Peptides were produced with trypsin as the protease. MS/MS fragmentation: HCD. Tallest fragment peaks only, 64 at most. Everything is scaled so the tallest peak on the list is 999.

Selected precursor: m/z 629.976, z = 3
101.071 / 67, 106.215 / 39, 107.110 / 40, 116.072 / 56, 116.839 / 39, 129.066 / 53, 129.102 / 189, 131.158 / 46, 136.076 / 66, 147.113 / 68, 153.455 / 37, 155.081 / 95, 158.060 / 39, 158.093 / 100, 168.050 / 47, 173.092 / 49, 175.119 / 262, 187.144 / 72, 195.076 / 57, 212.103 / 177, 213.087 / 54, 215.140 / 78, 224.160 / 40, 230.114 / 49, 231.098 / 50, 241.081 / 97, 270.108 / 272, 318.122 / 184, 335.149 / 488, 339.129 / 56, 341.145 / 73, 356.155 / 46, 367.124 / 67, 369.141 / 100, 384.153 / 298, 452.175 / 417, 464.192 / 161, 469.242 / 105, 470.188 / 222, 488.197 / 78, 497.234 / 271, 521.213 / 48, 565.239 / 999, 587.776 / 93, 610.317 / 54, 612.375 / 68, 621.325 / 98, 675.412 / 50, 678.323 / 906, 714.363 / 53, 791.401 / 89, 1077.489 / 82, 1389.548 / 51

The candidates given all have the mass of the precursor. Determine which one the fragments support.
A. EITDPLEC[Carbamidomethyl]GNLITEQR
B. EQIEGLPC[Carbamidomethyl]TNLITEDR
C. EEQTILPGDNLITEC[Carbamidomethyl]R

Which one? C, EEQTILPGDNLITEC[Carbamidomethyl]R. Matched b and y ions by option: 1 for A, 1 for B and 10 for C.

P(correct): 0.99
Interpreted peaks:
  175.119 y1
  335.149 y2
  464.192 y3
  565.239 y4
  678.323 y5
  791.401 y6
  1077.489 y9
  587.776 y10 2+
  488.197 b4
  714.363 b6
  158.093 y1-NH3
  318.122 y2-NH3
  241.081 b2-H2O
  369.141 b3-H2O
  470.188 b4-H2O
  231.098 a2
  155.081 internal PG
  187.144 internal TI-CO
  212.103 internal QT-H2O
  215.140 internal TI
  230.114 internal QT
  270.108 internal PGD
  384.153 internal PGDN
  497.234 internal PGDNL
  610.317 internal PGDNLI
  101.071 imm(Q)